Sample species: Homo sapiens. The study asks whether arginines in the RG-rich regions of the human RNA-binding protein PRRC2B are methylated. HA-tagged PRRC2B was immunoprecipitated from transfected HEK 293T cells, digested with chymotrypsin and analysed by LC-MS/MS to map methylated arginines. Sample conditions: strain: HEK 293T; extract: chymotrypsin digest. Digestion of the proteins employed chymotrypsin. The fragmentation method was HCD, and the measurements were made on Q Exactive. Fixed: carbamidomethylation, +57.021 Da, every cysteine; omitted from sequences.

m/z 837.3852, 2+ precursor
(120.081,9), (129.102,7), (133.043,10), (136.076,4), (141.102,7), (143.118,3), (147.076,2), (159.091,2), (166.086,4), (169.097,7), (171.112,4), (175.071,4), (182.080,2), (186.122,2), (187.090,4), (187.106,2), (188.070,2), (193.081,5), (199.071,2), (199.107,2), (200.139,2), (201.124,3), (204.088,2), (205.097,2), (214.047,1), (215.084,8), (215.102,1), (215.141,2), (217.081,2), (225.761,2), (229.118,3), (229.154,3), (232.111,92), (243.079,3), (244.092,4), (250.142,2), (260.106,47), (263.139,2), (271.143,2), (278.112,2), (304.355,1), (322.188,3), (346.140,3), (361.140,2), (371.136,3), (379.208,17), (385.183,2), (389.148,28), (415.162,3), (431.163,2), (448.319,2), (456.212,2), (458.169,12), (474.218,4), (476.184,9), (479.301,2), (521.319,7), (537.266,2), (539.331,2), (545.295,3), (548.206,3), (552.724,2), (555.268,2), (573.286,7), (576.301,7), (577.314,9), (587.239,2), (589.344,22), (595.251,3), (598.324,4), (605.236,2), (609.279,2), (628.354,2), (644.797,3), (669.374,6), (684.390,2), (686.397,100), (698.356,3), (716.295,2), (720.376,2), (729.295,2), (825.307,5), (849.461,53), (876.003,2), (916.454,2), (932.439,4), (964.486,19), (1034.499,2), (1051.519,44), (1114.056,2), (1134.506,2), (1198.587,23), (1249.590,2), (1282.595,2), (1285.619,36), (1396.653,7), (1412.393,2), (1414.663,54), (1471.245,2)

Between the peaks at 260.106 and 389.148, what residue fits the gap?
The residue mass of glutamate (E) is 129.043, which matches the gap of 129.042.

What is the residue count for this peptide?
Length: 14 residues.

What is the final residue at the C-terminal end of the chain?
Phenylalanine, F.

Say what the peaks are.
166.086 (y1 +F) | 322.188 (y2 +R) | 379.208 (y3 +G) | 589.344 (y5 +PL) | 686.397 (y6 +P) | 849.461 (y7 +Y) | 964.486 (y8 +D) | 1051.519 (y9 +S) | 1198.587 (y10 +F) | 1285.619 (y11 +S) | 1414.663 (y12 +E) | 260.106 (b2 +CV) | 389.148 (b3 +E) | 476.184 (b4 +S) | 825.307 (b7 +FSD) | 669.374 (y6-NH3) | 1034.499 (y9-NH3) | 1396.653 (y12-H2O) | 371.136 (b3-H2O) | 458.169 (b4-H2O) | 605.236 (b5-H2O) | 133.043 (a1) | 232.111 (a2) | 143.118 (LG-CO internal) | 171.112 (LG internal) | 199.071 (ES-H2O internal) | 201.124 (VE-CO internal) | 217.081 (ES internal) | 229.118 (VE internal) | 521.319 (PPLGR internal) | 120.081 (imm. F) | 136.076 (imm. Y)

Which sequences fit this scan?
CVESFSDYPPLGRF (almost certain)

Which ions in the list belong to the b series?
b2, b3, b4 and b7.

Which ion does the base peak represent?
mz=686.397; ion=y6; description=the last 6 residues (PPLGRF), charge 1+

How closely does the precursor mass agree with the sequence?
The theoretical value, m/z 837.3850, yields a relative error of +0.2 ppm.